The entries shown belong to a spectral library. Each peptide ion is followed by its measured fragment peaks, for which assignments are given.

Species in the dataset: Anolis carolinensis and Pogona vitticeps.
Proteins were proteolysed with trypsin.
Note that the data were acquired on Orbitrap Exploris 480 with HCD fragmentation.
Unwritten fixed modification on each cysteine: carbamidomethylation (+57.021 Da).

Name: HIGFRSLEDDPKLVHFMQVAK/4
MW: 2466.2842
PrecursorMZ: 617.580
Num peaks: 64
110.072 100 imm(H)
120.081 27 imm(F)
127.087 9
129.103 68 y1-H2O
130.087 13 y1-NH3
136.076 15
138.067 8
147.113 24 y1
200.140 7 y2-H2O
201.124 6 y2-NH3
218.151 17 y2
223.156 49 a2
226.110 11
226.156 16 int PK
243.135 6 int LE
249.160 31
251.151 44 b2
277.156 42
317.217 7 y3
339.235 7
430.731 34 y7^2
431.226 9
481.264 8
491.273 10
511.289 6
528.273 8 b9^2
528.767 7
536.805 6 y9^2
570.306 10
572.977 8
576.319 10 y5
582.310 16 b15^3
583.323 6
585.781 73 b10^2
596.323 14
631.672 7
634.314 11 b11^2
641.339 11
643.316 10
649.374 50 y11^2
675.017 10 b17^3
675.347 14 b17^3 13C
690.378 10
698.361 12 b6
714.365 8
717.698 14 b18^3
718.037 21 b18^3 13C
723.389 28 y6
739.729 19 y19^3
740.381 11
777.752 13
778.076 6
778.417 10
805.391 13
860.451 85 y7
920.419 51
951.468 7
959.528 30 y8
961.524 15
979.542 7
981.524 6
1033.491 30
1072.606 12 y9
1170.556 20 b10
Certainty: almost certain

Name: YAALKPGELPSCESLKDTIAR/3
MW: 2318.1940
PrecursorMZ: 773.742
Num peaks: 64
129.096 21
129.110 19
136.069 6
136.084 4
152.963 2
155.075 2
175.111 4
175.133 2
207.104 6
207.132 2
235.099 20
235.132 4
242.177 9
242.212 2
256.157 2
284.114 18
284.158 3
306.134 58
306.184 8
348.180 2
352.198 3
369.203 7
391.224 12
397.210 15 int PGEL
398.201 2
419.231 11 b4
452.256 2
460.289 11 y4
461.279 2
525.304 4
575.317 11 y5
576.312 2
591.624 3
591.969 3
596.806 4 y10^2
634.336 8
640.311 2
688.848 31 y12^2
695.699 2
703.414 11 y6
709.413 2
719.380 2
745.392 11 y13^2
768.076 3
816.498 4 y7
830.437 3 b8
838.421 5 y15^2
870.370 2
877.947 5 y16-H2O^2
886.951 100 y16^2
888.437 3
903.532 10 y8
943.523 8 b9
950.998 19 y17^2
1007.543 3 y18^2
1032.565 7 y9
1043.061 4 y19^2
1192.613 5 y10
1279.639 7 y11
1358.699 2
1359.707 2
1376.690 40 y12
1489.818 2
1772.968 2
Certainty: almost certain